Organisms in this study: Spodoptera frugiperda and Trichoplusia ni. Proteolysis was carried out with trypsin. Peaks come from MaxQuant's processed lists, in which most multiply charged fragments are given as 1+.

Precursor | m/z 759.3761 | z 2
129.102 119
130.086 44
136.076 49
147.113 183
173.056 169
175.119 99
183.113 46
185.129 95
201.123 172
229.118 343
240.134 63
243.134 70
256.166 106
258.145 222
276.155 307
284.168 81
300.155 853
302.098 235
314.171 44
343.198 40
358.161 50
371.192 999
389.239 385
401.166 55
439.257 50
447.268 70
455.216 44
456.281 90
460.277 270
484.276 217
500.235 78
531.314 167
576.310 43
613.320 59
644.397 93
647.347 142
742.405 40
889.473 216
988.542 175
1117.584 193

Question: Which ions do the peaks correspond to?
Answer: 173.06 = b2; 175.12 = y1; 302.10 = b3; 314.17 = internal EIA; 358.16 = internal EVE; 401.17 = b4; 447.27 = y4; 576.31 = y5; 647.35 = y6; 889.47 = y8; 988.54 = y9; 1117.58 = y10

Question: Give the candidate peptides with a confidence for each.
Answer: GDEVEVEIAESGKR
Chance of being right: 99%

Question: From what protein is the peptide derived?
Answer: LOW QUALITY PROTEIN: myosin heavy chain, non-muscle (LOC118264677, A0A9R0E7Q1, Spodoptera frugiperda), residues 55 to 68 (other genes whose proteins hold it: 3).

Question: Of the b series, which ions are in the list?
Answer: b2, b3 and b4.